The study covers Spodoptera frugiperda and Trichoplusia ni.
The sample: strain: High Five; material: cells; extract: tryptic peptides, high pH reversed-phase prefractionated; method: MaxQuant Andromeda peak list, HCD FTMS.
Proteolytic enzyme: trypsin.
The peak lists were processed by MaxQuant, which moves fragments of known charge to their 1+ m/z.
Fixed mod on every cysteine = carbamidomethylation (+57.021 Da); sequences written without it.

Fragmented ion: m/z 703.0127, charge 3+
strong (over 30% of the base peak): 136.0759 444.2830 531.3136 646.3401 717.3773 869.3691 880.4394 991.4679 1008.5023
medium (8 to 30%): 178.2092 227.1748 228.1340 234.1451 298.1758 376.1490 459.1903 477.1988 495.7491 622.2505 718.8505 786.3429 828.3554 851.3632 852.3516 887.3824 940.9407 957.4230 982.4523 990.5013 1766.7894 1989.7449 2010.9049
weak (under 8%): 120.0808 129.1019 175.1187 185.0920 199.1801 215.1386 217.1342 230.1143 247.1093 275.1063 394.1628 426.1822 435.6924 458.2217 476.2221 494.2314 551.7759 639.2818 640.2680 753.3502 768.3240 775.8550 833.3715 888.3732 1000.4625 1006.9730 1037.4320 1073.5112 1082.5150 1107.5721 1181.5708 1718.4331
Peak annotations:
234.15 → y(2) +SK
444.28 → y(4) +PL
531.31 → y(5) +S
646.34 → y(6) +D
717.38 → y(7) +A
880.44 → y(8) +Y
1008.50 → y(9) +Q
1107.57 → y(10) +V
230.11 → b(2) +QT
494.23 → b(4) +YT
786.34 → b(6) +YE
887.38 → b(7) +T
1000.46 → b(8) +L
129.10 → y(1)-18
990.50 → y(9)-18
991.47 → y(9)-17
495.75 → y(9)-18^2+
376.15 → b(3)-17
476.22 → b(4)-18
477.20 → b(4)-17
639.28 → b(5)-18
640.27 → b(5)-17
768.32 → b(6)-18
869.37 → b(7)-18
982.45 → b(8)-18
1082.52 → b(9)-17
185.09 → internal SP
215.14 → internal TL
228.13 → internal VQ
298.18 → internal SPL
394.16 → internal TYE
136.08 → immonium Y
Candidate: QTYTYETLVQYADSPLSK
How sure: firm
Mods: none; Elemental formula: C95H143N21O33; Cleavages seen: 12 of 17; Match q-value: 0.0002; Species: Trichoplusia ni; Order not shown by the fragments: Q1-T2, Y3-T4, Y5-E6, P15-L16, S17-K18